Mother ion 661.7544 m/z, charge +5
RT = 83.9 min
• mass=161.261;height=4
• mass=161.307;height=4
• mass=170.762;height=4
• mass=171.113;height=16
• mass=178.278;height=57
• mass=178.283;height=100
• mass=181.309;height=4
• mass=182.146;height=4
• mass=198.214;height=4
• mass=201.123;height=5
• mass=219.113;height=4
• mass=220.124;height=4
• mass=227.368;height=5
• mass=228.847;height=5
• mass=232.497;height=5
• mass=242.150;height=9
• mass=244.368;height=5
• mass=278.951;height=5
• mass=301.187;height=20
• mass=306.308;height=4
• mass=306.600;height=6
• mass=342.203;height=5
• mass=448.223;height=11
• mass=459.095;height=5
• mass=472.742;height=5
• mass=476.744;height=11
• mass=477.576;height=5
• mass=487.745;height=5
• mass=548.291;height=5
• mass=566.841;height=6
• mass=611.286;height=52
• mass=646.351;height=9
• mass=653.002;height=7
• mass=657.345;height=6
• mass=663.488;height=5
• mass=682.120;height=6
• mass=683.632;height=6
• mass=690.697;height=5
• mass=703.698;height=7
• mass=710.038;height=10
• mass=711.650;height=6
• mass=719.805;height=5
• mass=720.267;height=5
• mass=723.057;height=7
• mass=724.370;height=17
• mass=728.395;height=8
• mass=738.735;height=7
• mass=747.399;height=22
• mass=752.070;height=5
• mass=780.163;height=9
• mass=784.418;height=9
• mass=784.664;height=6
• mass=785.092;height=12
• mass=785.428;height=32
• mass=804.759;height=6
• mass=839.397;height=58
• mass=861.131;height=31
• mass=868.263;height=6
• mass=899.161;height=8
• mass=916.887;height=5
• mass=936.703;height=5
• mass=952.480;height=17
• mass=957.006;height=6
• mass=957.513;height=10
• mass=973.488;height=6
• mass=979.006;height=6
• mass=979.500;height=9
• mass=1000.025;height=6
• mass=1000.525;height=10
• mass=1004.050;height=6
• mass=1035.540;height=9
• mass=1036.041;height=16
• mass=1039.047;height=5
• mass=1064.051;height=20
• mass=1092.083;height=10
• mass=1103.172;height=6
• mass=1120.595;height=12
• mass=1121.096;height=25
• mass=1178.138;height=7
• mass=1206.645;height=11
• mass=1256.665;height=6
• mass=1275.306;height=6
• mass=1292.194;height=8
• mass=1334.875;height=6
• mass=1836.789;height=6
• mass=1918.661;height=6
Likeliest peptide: GIASSFQSALHILGEHHIDLILLDIYM(ox)PGK, probability 90%
Mods: oxidation on M27
Formula: C151H238N38O43S
Calculated mass: 3303.7326 Da
Precursor mass error: +0.9 ppm
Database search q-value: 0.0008
Organism: Bacillus subtilis
Stretches of unproven order: G1-I2, S4-L20, P28-K30
What each peak is: 171.11 (b2); 242.15 (b3); 301.19 (y3); 342.20 (IDL internal); 448.22 (y4); 476.74 (y8²⁺); 611.29 (y5); 724.37 (y6); 747.40 (b21³⁺); 785.09 (b22³⁺); 785.43 (b22³⁺ iso1); 839.40 (y7); 861.13 (b24³⁺); 952.48 (y8); 1064.05 (b20²⁺); 1120.60 (b21²⁺); 1121.10 (b21²⁺ iso1)

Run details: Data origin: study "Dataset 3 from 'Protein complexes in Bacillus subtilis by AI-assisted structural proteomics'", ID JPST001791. Sampled organism(s): Bacillus subtilis subsp. subtilis str. 168. Cells crosslinked in suspension with DSSO, lysed; soluble proteome fractionated by protein SEC into pools; tryptic digestion; crosslinked peptides enriched by SCX and separated by peptide SEC; Orbitrap Fusion Lumos or Q Exactive HF LC-MS/MS. Digestion enzyme: trypsin. Run on Orbitrap Fusion Lumos.